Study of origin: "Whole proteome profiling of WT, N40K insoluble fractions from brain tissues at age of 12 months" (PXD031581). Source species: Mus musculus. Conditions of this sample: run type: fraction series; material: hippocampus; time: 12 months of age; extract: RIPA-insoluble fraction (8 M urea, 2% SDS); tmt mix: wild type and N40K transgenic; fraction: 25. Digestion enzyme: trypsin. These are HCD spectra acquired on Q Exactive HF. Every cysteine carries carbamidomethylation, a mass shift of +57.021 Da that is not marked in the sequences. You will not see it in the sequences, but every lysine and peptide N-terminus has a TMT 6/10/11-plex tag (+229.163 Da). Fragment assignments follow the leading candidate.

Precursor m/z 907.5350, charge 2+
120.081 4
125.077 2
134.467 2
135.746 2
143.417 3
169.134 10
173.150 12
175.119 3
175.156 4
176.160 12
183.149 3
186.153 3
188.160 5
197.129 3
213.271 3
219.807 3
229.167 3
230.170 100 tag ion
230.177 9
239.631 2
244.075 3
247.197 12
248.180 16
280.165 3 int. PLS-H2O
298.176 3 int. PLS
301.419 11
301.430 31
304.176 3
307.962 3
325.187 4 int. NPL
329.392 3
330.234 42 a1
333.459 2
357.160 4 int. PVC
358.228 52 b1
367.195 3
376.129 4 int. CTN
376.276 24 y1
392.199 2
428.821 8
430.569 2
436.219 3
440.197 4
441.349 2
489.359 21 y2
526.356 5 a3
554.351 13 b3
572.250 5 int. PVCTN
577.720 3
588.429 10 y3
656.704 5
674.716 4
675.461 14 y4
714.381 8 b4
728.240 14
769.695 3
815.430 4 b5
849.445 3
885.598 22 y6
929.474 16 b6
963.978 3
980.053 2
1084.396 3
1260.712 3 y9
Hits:
* QPVCTNPLSVLK (99%)
Mods: only the fixed ones
Calculated mass: 1813.0537 Da
Mass error: +0.9 ppm
Intensity explained: 60%
Backbone bonds with an ion: 9 of 11
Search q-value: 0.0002
From protein: CTTNBP2 N-terminal-like protein (Cttnbp2nl, Q99LJ0)
Residues: 73-84
Species: Mus musculus
Neutral mass: 1813.055 Da